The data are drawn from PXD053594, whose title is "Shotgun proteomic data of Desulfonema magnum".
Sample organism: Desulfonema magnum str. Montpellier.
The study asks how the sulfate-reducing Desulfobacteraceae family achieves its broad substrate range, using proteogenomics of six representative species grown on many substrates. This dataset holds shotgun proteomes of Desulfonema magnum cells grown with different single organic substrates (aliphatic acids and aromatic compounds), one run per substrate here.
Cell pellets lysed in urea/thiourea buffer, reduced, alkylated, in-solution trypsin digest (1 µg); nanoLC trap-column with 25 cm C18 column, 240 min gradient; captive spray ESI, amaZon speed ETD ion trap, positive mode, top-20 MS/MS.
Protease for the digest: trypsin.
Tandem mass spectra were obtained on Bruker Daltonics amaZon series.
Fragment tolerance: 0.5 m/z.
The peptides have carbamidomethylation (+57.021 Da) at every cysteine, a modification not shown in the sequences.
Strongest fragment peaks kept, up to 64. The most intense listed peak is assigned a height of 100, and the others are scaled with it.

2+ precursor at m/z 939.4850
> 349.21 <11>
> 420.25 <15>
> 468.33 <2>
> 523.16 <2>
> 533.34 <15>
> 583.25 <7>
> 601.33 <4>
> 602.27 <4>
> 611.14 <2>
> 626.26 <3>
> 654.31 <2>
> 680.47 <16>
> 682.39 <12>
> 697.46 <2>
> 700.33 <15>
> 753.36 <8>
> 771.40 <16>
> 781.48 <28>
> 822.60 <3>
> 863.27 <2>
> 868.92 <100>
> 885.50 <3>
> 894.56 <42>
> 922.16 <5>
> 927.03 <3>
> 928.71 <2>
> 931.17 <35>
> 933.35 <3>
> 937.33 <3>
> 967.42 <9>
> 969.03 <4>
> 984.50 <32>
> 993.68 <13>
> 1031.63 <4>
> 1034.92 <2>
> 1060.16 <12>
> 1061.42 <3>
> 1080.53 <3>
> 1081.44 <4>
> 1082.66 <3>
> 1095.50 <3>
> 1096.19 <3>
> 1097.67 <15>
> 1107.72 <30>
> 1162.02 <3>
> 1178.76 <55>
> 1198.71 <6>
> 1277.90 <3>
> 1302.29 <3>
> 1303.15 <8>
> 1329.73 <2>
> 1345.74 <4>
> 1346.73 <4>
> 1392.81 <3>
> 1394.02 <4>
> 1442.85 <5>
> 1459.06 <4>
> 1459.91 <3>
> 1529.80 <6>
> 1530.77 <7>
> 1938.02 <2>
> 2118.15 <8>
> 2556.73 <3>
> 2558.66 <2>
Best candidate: VGEAEDVANVITFLASDK
Chance of being right: 99%
Lower-ranked matches: -
PTMs: none
Precursor error: +7.3 ppm
Intensity explained: 60%
Explained peaks: y3 (349.21), y4 (420.25), b5-H2O (468.33), y5 (533.34), b6-H2O (583.25), b6 (601.33), y6 (680.47), b7-H2O (682.39), b7 (700.33), b8-H2O (753.36), b8 (771.40), y7 (781.48), b9 (885.50), y8 (894.56), b10-NH3 (967.42), b10 (984.50), y9 (993.68), b11-NH3 (1080.53), b11 (1097.67), y10 (1107.72), y11 (1178.76), b12 (1198.71), y12 (1277.90), b13 (1345.74), b13 isotope (1346.73), y13 (1392.81), b15 (1529.80), b15 isotope (1530.77)